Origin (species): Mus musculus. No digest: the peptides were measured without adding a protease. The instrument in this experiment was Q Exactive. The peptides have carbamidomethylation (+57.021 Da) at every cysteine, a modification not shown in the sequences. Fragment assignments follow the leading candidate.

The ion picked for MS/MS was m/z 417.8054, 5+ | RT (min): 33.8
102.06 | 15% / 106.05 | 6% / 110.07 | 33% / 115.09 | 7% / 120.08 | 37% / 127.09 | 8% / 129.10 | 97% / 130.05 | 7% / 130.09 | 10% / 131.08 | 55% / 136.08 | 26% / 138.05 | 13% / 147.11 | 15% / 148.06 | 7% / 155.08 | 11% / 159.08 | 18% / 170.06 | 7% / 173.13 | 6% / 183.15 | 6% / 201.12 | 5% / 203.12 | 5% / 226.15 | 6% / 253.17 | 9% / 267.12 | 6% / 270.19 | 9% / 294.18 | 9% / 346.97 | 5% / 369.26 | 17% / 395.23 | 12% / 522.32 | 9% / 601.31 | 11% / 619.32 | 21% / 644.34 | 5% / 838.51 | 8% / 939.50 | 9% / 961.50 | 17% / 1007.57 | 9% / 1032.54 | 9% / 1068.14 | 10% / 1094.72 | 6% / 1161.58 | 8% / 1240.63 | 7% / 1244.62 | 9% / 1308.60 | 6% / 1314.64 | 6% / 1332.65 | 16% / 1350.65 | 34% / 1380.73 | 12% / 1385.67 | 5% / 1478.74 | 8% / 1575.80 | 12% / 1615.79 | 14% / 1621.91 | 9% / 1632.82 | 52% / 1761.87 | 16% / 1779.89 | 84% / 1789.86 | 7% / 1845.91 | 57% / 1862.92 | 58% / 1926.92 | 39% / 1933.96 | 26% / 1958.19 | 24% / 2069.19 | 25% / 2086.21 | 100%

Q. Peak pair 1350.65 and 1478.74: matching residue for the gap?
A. Peak-to-peak difference 128.09; matches lysine (K), residue mass 128.09.

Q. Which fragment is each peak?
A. imm E 102.06, imm H 110.07, imm F 120.08, internal GP-CO 127.09, y1-H2O 129.10, y1-NH3 130.09, a2 131.08, y1 147.11, internal GP 155.08, b2 159.08, internal PK 226.15, y2 294.18, y3 395.23, y5-H2O 601.31, y5 619.32, y13-H2O 1332.65, y13 1350.65, y14 1478.74, y15 1575.80, y16-NH3 1615.79, y16 1632.82, y17-H2O 1761.87, y17 1779.89, y18-CH4SO 1862.92, y18 1926.92, y19-CH4SO 1933.96

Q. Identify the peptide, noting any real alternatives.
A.
1. SAM[+15.9949]FGPKGFGRGGAESHTFK - firm, 98%

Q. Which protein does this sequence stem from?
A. Cysteine-rich protein 1 (Crip1, P63254), residues 58 to 77.

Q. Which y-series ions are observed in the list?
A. y1, y2, y3, y5, y13, y14, y15, y16, y17 and y18.

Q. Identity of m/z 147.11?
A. The ion y1 gives the peak at m/z 147.11; it corresponds to the last residue (K), charge 1+.